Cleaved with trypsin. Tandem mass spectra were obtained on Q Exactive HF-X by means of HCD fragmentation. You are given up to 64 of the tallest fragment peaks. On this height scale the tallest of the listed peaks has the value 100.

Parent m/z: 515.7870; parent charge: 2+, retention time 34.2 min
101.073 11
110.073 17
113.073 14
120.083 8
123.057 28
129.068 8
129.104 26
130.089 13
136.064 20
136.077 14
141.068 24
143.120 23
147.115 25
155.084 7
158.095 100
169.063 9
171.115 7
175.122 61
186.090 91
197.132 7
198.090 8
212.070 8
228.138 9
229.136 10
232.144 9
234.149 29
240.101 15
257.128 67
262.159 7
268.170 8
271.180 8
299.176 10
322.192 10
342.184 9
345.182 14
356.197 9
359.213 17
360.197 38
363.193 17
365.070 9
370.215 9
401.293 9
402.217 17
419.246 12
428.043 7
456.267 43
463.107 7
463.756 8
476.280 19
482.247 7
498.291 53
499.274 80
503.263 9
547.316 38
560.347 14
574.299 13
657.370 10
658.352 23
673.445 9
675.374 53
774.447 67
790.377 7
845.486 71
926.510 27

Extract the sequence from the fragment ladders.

Charge 2+ and m/z 515.7870 put the neutral mass of the precursor at 1029.559 Da.

y series, reading in from the C-terminus, initial value water plus a proton (19.018):
y1 147.115: +128.097 = K
y2 234.149: +87.034 = S
y3 363.193: +129.044 = E
y4 476.280: +113.087 = L/I
y5 547.316: +71.036 = A
y6 675.374: +128.058 = Q
y7 774.447: +99.073 = V
y8 845.486: +71.039 = A
Step from the final y ion to the whole peptide (MH+): 185.08 = a gap that may be A + N, or G + Q (this step gives no order)

b series | from N-terminus | start H+ (1.007):
b2 186.090: +185.083 = a gap that may be A + N, or G + Q (this step gives no order)
b3 257.128: +71.038 = A
b4 356.197: +99.069 = V

These steps get as far as [gap 185.083]AVQALESK, leaving the gaps open. Mass does not tell L from I, so L stands for either.

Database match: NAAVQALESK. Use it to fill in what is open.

Gap 185.083 -> NA (185.080)
Its calculated mass is 1029.545 Da, and the precursor gives 1029.559.

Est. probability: 99%
Ions assigned: 101.07 (imm Q) | 129.10 (y1-H2O) | 130.09 (y1-NH3) | 143.12 (int(AV-CO)) | 147.12 (y1) | 158.10 (a2) | 169.06 (b2-NH3) | 171.12 (int(AV)) | 186.09 (b2) | 228.14 (int(VQ)) | 229.14 (a3) | 234.15 (y2) | 240.10 (b3-NH3) | 257.13 (b3) | 299.18 (int(AVQ)) | 345.18 (y3-H2O) | 356.20 (b4) | 363.19 (y3) | 370.22 (int(AAVQ)) | 476.28 (y4) | 547.32 (y5) | 657.37 (y6-H2O) | 658.35 (y6-NH3) | 675.37 (y6) | 774.45 (y7) | 845.49 (y8)